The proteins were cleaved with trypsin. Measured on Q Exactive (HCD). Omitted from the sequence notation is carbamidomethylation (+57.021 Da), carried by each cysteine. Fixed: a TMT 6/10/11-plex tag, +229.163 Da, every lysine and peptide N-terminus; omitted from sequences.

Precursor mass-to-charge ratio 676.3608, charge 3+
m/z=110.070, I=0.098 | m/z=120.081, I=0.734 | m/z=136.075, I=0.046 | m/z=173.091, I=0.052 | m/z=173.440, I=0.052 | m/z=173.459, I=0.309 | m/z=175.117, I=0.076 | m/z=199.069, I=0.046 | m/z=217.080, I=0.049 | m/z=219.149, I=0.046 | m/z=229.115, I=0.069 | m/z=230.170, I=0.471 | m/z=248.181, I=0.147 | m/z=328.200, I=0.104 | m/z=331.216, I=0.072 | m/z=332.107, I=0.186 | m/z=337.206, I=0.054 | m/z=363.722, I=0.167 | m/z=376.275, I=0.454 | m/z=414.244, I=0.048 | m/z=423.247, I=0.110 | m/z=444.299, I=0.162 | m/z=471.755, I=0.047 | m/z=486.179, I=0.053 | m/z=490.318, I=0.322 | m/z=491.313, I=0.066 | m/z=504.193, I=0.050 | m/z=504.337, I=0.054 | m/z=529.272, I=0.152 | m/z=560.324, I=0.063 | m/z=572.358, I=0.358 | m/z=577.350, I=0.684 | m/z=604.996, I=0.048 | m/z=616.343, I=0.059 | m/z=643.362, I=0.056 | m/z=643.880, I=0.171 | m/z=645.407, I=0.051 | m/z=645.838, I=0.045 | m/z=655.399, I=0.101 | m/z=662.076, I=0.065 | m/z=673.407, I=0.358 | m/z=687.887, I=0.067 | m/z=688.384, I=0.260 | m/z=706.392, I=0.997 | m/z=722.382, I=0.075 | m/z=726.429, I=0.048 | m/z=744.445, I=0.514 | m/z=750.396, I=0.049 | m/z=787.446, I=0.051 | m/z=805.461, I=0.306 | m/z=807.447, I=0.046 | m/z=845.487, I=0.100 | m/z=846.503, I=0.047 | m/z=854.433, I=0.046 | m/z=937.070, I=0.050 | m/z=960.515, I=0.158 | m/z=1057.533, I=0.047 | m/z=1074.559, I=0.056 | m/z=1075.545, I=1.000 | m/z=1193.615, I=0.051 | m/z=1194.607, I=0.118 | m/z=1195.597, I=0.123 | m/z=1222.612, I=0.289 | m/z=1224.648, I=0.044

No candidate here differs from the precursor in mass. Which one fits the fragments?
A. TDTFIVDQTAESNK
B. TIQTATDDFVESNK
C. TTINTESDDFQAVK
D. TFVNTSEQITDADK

B
Ion matches (b and y): 6 for A, 14 for B, 2 for C and 3 for D.

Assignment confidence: very high
Assigned peaks: {"F immonium": 120.081, "TA internal": 173.091, "TD-H2O internal": 199.069, "TD internal": 217.080, "whole tag": 230.170, "b1": 331.216, "TDD internal": 332.107, "y1": 376.275, "b2": 444.299, "y2": 490.318, "y3-NH3": 560.324, "b3": 572.358, "y3": 577.350, "a4": 645.407, "b4-H2O": 655.399, "b4": 673.407, "y4-H2O": 688.384, "y4": 706.392, "b5-H2O": 726.429, "b5": 744.445, "y5-H2O": 787.446, "y5": 805.461, "b6": 845.487, "b7": 960.515, "b8-H2O": 1057.533, "b8": 1075.545, "b9": 1222.612}